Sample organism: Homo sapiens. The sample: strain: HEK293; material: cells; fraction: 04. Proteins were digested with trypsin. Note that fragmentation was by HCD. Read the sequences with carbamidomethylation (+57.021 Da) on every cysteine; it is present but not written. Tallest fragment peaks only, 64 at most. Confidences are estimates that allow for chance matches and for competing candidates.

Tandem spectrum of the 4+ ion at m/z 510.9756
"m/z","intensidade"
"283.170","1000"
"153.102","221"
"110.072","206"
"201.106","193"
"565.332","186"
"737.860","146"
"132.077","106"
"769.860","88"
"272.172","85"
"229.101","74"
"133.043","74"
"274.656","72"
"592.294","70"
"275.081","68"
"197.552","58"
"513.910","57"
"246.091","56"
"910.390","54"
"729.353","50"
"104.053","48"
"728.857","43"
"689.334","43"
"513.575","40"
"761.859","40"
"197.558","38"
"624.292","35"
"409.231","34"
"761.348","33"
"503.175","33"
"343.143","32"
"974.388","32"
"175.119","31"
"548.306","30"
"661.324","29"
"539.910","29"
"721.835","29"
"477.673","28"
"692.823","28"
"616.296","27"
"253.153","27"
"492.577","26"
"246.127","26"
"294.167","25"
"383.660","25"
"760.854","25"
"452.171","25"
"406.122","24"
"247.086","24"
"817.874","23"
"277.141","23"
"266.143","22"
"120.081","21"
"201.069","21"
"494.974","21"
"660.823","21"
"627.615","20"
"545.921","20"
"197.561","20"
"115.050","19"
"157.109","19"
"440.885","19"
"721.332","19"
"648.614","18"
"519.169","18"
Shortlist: {"PMNCPGHCLM[+15.9949]FDHRPR": "99%"}
Elemental formula: C84H129N29O23S4; Backbone bonds with an ion: 11 of 15; From protein: Threonine--tRNA ligase 1, cytoplasmic (TARS1, P26639); Neutral mass: 2039.873 Da
Interpreted peaks: 283.17 y4++; 110.07 imm H; 201.11 a2; 565.33 y4; 737.86 y12-CH4SO++; 769.86 y12++; 272.17 y2; 229.10 b2; 133.04 imm C(cam); 274.66 y4-NH3++; 592.29 y9-CH4SO++; 275.08 int. NC; 513.91 y12+++ isotope; 246.09 int. MN; 104.05 imm M; 689.33 y11-CH4SO++; 513.58 y12+++; 624.29 y9++; 761.35 y12-NH3++; 503.18 b4; 343.14 b3; 175.12 y1; 548.31 y4-NH3; 661.32 y10-CH4SO++ isotope; 721.84 y11++ isotope; 477.67 b8++; 692.82 y10++; 294.17 int. HR; 760.85 y12-H2O++; 452.17 int. CPGH; 406.12 int. MNC; 247.09 int. NC-CO; 120.08 imm F; 494.97 precursor-CH4SO++++; 660.82 y10-CH4SO++; 157.11 y1-H2O; 721.33 y11++; 648.61 y15+++